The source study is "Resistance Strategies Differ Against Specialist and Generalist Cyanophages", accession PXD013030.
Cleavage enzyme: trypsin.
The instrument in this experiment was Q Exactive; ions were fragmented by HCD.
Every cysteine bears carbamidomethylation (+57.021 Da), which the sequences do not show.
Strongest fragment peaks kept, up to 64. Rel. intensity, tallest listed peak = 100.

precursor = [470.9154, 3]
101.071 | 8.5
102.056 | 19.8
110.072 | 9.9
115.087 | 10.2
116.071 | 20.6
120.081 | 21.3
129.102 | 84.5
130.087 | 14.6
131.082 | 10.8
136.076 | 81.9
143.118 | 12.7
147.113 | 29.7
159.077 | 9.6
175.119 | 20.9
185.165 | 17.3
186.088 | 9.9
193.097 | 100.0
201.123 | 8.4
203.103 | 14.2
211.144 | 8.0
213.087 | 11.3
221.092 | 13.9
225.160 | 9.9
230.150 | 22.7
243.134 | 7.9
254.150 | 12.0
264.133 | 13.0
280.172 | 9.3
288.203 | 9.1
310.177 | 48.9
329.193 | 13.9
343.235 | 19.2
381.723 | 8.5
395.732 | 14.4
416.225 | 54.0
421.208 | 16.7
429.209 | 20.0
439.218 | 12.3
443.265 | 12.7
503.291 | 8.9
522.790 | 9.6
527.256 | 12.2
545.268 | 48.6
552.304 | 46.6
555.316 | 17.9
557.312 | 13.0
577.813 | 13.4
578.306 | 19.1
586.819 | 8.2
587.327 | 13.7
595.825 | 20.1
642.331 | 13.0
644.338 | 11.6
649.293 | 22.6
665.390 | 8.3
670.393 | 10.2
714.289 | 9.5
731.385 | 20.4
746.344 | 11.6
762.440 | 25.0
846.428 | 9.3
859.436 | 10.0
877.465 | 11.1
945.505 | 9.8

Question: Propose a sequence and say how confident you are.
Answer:
  GYGQKDPLIEYK: 99%

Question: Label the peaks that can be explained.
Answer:
- immonium Q, 101.071
- immonium E, 102.056
- y1-H2O, 129.102
- y1-NH3, 130.087
- immonium Y, 136.076
- y1, 147.113
- internal GQ, 186.088
- a2, 193.097
- internal PL, 211.144
- internal DP, 213.087
- b2, 221.092
- internal IE, 243.134
- y2, 310.177
- y6++, 381.723
- y3-H2O, 421.208
- internal GQKD, 429.209
- y3, 439.218
- y8++, 503.291
- y4, 552.304
- y10-H2O++, 586.819
- y10++, 595.825
- b6, 649.293
- y5, 665.390
- b7, 746.344
- y6, 762.440
- b8, 859.436
- y7, 877.465